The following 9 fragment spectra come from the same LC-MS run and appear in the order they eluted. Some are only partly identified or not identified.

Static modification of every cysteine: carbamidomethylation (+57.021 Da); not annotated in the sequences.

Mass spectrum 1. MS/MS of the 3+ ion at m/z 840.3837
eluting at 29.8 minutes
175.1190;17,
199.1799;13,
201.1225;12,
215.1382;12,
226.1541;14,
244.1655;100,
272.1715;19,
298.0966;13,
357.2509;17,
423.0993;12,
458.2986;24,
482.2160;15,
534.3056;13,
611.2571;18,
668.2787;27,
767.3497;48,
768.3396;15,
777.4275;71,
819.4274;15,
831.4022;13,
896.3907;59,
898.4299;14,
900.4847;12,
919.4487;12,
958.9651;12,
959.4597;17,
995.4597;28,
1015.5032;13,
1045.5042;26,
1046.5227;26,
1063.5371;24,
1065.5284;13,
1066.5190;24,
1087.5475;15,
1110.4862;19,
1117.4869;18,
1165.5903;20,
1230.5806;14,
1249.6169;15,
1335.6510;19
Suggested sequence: HCIAEGVEVDCGQDEM(ox)TITLPK isolated at M+1
Estimated probability: 0.98
Mods: oxidation on M16; Monoisotopic mass: 2517.1186 Da; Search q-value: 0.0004
Fragment matches: 244.1655 y2, 896.3907 b8, 767.3497 b7, 995.4597 b9, 668.2787 b6, 1063.5371 y9, 458.2986 y4, 1110.4862 b10, 611.2571 b5, 357.2509 y3, 482.2160 b4, 226.1541 y2-H2O, 298.0966 b2, 215.1382 int TI

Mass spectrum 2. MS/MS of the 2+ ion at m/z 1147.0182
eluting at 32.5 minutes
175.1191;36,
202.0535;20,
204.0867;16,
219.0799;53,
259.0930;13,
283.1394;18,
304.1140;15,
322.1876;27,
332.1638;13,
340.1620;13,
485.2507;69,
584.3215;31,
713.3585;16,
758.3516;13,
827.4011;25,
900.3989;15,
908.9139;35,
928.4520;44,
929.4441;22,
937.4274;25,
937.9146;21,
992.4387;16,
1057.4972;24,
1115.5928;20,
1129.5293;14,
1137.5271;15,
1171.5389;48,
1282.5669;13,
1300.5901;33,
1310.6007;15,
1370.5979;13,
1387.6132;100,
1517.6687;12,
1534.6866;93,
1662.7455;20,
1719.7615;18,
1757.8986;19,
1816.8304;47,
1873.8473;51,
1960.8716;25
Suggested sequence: AM(ox)LSGPGQFSENETNEVYFR isolated at M+1
Estimated probability: 0.99
Mods: oxidation on M2; Monoisotopic mass: 2291.0165 Da; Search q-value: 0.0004
Fragment matches: 1387.6132 y11, 1534.6866 y12, 485.2507 y3, 219.0799 b2, 1873.8473 y16, 1171.5389 y9, 1816.8304 y15, 928.4520 y7, 175.1191 y1, 908.9139 y15^2, 1300.5901 y10, 584.3215 y4, 322.1876 y2, 827.4011 y6, 937.4274 y16^2, 1960.8716 y17, 1057.4972 y8, 1662.7455 y13, 283.1394 int PGQ, 1719.7615 y14, 713.3585 y5, 900.3989 y15-NH3^2, 332.1638 b3, 1282.5669 y10-H2O, 340.1620 int GPGQ, 758.3516 b8, 1370.5979 y11-NH3, 1517.6687 y12-NH3

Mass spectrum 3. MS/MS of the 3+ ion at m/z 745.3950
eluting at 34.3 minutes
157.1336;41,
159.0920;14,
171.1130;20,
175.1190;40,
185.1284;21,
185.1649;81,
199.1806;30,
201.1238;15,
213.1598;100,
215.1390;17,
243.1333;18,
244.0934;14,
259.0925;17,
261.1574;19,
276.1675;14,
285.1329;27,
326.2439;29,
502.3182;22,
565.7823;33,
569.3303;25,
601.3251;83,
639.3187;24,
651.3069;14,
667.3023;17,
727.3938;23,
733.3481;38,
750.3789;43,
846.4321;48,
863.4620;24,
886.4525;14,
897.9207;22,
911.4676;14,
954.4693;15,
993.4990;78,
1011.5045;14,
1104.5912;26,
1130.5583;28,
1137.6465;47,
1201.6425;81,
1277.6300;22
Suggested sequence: VLIIGDEEYPPYM(ox)RPPLSK isolated at M+1
Estimated probability: 0.80
Fragment matches: 213.1598 b2, 601.3251 y10^2, 1201.6425 y10, 185.1649 a2, 1137.6465 y10-CH4SO, 326.2439 b3, 1104.5912 y9, 897.9207 y15^2, 954.4693 y16^2, 886.4525 b15-H2O^2

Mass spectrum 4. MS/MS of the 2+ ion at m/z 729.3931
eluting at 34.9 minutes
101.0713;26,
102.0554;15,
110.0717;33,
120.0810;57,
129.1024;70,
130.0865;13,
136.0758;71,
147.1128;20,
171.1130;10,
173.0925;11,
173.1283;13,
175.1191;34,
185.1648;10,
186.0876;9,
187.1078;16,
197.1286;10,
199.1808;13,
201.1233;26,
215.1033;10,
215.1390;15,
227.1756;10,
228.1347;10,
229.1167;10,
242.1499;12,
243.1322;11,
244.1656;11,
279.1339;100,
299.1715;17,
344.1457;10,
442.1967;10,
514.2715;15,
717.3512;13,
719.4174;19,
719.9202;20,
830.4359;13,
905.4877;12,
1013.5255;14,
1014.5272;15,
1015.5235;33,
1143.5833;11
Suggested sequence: LSLQGQLEDAINR isolated at M+1
Estimated probability: 0.99
Mods: none; Monoisotopic mass: 1455.7682 Da; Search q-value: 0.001
Fragment matches: 175.1191 y1, 1015.5235 y9, 101.0713 imm(Q), 201.1233 b2, 102.0554 imm(E), 717.3512 y6, 830.4359 y7, 173.1283 a2, 1143.5833 y10

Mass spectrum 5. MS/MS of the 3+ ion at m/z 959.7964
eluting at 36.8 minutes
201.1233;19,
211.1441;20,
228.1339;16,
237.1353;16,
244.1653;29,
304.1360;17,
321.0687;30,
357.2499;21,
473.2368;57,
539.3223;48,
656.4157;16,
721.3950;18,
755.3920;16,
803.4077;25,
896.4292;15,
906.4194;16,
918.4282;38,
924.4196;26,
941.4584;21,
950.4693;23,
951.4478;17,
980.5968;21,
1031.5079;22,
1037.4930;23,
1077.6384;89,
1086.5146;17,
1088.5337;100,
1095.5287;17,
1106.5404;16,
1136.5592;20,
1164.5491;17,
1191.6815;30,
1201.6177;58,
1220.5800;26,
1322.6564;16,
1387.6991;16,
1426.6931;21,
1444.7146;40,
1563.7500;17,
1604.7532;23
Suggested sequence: AHGGSAQESVLVDGYALNCTIASQAMPK isolated at M+2
Estimated probability: 0.60
Fragment matches: 1088.5337 y10-H2O, 244.1653 y2, 924.4196 b10, 1220.5800 y11, 1037.4930 b11, 1136.5592 b12, 1106.5404 y10, 906.4194 b10-H2O, 896.4292 a10

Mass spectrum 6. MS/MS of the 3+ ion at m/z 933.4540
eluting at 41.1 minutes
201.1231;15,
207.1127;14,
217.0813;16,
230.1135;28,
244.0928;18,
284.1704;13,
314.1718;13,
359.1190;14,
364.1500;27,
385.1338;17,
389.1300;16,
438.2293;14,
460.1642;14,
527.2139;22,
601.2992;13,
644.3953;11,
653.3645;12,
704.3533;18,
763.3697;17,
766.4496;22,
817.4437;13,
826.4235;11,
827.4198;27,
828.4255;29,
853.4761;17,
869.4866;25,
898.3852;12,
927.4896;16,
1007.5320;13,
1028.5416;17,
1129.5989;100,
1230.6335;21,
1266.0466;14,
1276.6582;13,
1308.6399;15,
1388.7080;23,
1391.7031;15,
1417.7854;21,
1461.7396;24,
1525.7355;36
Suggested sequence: DTGDAEQDVVIKPGMM(ox)YLIWAYHK isolated at M+2
Estimated probability: 0.40
Next best: DTGDAEQDVVIKPGM(ox)MYLIWAYHK isolated at M+2 (prob. 0.30); DTGDAEQDVVIKP(ox)GMMYLIWAYHK isolated at M+2 (prob. 0.15)
The fragments leave the site open.
Fragment matches (best match): 1525.7355 y12, 827.4198 y13^2, 1461.7396 y12-CH4SO, 244.0928 int GDA, 704.3533 y5, 763.3697 y12^2, 217.0813 b2, 389.1300 b4, 460.1642 b5, 284.1704 y2, 817.4437 y6, 314.1718 int DVV

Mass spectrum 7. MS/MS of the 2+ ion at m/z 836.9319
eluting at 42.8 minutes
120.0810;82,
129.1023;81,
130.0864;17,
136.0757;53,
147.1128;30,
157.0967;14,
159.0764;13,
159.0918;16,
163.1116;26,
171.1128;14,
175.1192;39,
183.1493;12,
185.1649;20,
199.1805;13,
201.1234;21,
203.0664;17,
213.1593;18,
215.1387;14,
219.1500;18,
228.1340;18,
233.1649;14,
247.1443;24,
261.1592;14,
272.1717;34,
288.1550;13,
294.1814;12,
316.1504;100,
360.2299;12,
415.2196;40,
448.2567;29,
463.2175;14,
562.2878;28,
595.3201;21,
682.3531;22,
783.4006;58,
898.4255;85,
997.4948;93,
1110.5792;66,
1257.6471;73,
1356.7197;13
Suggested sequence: SDIVFLVDTSGSLYR isolated at M+1
Estimated probability: 0.99
Mods: none; Monoisotopic mass: 1670.8516 Da; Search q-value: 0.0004
Fragment matches: 316.1504 b3, 997.4948 y9, 898.4255 y8, 120.0810 imm(F), 1257.6471 y11, 1110.5792 y10, 783.4006 y7, 136.0757 imm(Y), 415.2196 b4, 175.1192 y1, 562.2878 b5, 247.1443 int VF, 682.3531 y6, 595.3201 y5, 201.1234 int SL, 185.1649 int IV-CO, 219.1500 int VF-CO, 213.1593 int IV, 203.0664 b2, 261.1592 int FL, 233.1649 int FL-CO, 1356.7197 y12, 288.1550 a3, 360.2299 int IVF

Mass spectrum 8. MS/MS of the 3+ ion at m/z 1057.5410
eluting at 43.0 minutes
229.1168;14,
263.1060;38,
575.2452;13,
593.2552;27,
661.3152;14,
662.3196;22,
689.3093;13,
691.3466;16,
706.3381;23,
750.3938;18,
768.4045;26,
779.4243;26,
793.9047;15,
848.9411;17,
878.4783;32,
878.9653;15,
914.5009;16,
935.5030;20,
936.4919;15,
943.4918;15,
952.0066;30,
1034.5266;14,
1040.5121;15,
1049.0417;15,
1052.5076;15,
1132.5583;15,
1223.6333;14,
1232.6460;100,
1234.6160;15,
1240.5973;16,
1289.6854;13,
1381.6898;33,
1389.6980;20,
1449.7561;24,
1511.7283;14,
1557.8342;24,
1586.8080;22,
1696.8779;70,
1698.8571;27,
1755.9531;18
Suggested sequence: LDYSNIPTVVFSHPPIGTVGLTQEEAEQK isolated at M+1
Estimated probability: 0.90
Mods: none; Monoisotopic mass: 3168.5979 Da; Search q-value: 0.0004; Protein: glutathione-disulfide reductase (pdam_00015501, A0A3M6UPZ4)
Fragment matches: 1232.6460 y23^2, 1696.8779 y16, 593.2552 b5, 706.3381 b6, 1389.6980 y13, 848.9411 y16^2, 1132.5583 y10, 229.1168 b2, 1223.6333 y23-H2O^2, 1034.5266 y19^2, 575.2452 b5-H2O, 689.3093 b6-NH3

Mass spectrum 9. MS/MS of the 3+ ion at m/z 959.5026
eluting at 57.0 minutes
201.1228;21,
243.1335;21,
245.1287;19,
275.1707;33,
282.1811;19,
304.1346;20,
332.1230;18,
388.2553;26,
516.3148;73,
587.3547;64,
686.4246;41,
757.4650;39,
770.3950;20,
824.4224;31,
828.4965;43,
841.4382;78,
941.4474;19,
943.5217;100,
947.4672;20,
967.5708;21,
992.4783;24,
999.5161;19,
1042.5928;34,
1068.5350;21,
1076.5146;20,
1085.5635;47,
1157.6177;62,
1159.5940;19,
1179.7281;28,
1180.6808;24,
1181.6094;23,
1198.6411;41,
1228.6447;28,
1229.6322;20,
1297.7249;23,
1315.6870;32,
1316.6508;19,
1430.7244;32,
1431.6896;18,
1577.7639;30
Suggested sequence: VSLELGGNAPFIVFDSADVDAAVAGALGAK isolated at M+2
Estimated probability: 0.99
Mods: none; Monoisotopic mass: 2873.4811 Da; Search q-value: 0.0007; Protein: Succinate-semialdehyde dehydrogenase (PMEA_00017777, A0AAU9X4X9)
Fragment matches: 943.5217 y11, 841.4382 b9, 516.3148 y6, 587.3547 y7, 1157.6177 y13, 1085.5635 b11, 828.4965 y10, 1198.6411 b12, 686.4246 y8, 757.4650 y9, 1042.5928 y12, 275.1707 y3, 1315.6870 y15, 1430.7244 y16, 824.4224 b9-NH3, 1577.7639 y17, 1228.6447 y14, 388.2553 y4, 1297.7249 b13, 1181.6094 b12-NH3, 243.1335 int LE, 1068.5350 b11-NH3, 201.1228 y2-NH3, 770.3950 b8, 245.1287 int PF, 282.1811 b3-H2O

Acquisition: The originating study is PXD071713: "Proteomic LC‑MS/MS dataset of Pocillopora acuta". Sample organism: Pocillopora acuta. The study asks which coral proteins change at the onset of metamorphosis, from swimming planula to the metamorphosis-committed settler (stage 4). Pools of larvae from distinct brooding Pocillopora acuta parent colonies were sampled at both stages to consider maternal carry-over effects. Recorded for this sample: material: whole larvae (pool of 10); time: stage 4 settler. The enzyme used for digestion was trypsin. Fragmentation was carried out by HCD, with Q Exactive HF as the instrument.